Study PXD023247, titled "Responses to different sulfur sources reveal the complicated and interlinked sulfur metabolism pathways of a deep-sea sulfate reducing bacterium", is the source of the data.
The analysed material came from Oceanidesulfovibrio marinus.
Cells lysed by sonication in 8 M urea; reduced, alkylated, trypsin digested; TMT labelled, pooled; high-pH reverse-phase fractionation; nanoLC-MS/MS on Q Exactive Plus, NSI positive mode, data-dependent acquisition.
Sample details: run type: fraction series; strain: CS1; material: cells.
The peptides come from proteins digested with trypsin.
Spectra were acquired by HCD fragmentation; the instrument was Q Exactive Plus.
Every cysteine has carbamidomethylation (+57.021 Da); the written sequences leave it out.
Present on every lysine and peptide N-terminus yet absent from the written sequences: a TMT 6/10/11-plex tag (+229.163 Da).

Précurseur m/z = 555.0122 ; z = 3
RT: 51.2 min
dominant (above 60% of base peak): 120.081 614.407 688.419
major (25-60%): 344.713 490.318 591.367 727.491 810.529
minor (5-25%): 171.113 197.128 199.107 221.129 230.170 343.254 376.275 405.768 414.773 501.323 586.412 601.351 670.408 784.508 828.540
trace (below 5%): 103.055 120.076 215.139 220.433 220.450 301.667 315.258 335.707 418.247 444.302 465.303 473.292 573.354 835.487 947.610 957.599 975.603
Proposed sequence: ITGLITFPTNK
Confidence: 0.99
Competing matches: none in contention
PTMs: only the fixed ones
Theoretical neutral mass: 1662.0122 Da
Error: +1.6 ppm
Explained intensity: 89%
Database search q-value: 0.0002
Identified fragments: [(120.08, "imm F"), (171.11, "GL internal"), (197.13, "IT-H2O internal"), (199.11, "PT internal"), (215.14, "IT internal"), (230.17, "tag ion"), (315.26, "a1"), (335.71, "y4-H2O²⁺"), (343.25, "b1"), (344.71, "y4²⁺"), (376.28, "y1"), (418.25, "y5²⁺"), (444.30, "b2"), (473.29, "y2-NH3"), (490.32, "y2"), (501.32, "b3"), (573.35, "y3-H2O"), (586.41, "a4"), (591.37, "y3"), (614.41, "b4"), (670.41, "y4-H2O"), (688.42, "y4"), (727.49, "b5"), (810.53, "b6-H2O"), (828.54, "b6"), (835.49, "y5"), (947.61, "a7"), (957.60, "b7-H2O"), (975.60, "b7")]